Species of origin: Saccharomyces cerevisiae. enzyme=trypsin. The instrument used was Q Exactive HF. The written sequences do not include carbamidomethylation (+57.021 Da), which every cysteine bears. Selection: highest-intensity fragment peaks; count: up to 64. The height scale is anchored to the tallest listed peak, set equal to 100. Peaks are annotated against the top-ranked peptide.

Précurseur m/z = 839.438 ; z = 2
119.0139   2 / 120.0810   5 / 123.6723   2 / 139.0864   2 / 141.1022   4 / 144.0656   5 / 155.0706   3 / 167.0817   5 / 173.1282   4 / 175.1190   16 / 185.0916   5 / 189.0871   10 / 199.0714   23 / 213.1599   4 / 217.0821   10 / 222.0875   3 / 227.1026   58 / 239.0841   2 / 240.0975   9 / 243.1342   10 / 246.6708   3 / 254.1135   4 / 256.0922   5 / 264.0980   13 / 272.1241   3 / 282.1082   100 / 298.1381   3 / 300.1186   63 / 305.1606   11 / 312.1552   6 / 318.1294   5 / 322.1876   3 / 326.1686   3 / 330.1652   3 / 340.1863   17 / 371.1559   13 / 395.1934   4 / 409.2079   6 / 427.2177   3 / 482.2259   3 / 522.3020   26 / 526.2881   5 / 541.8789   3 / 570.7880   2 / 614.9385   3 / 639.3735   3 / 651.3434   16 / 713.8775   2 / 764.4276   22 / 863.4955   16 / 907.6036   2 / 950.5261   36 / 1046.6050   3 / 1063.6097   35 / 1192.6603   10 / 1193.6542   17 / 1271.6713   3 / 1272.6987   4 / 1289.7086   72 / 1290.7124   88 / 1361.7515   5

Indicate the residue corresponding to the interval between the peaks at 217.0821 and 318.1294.
Spacing 101.0473 -> threonine (T), residue mass 101.0477.

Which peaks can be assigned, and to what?
175.1190 → y1+ +R
322.1876 → y2+ +F
522.3020 → y4+ +SI
651.3434 → y5+ +E
764.4276 → y6+ +I
863.4955 → y7+ +V
950.5261 → y8+ +S
1063.6097 → y9+ +L
1192.6603 → y10+ +E
1289.7086 → y11+ +P
217.0821 → b2+ +DT
318.1294 → b3+ +T
305.1606 → y2-NH3+
199.0714 → b2-H2O+
300.1186 → b3-H2O+
371.1559 → b4-H2O+
189.0871 → a2+
213.1599 → int VI
227.1026 → int PE
243.1342 → int EL
298.1381 → int APE
312.1552 → int ELS-H2O
330.1652 → int ELS
340.1863 → int PEL
427.2177 → int PELS
526.2881 → int PELSV
639.3735 → int PELSVI
120.0810 → immonium F
1290.7124 → y11+ 13C

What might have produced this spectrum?
DTTAPELSVIESIFR (high)

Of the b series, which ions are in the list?
b2 and b3.

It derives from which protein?
Eukaryotic translation initiation factor 6 (TIF6, Q12522), residues 209 to 223.

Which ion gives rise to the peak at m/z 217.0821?
At m/z 217.0821: b2+, corresponding to the first 2 residues (DT), charge 1+.

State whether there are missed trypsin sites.
The peptide contains none.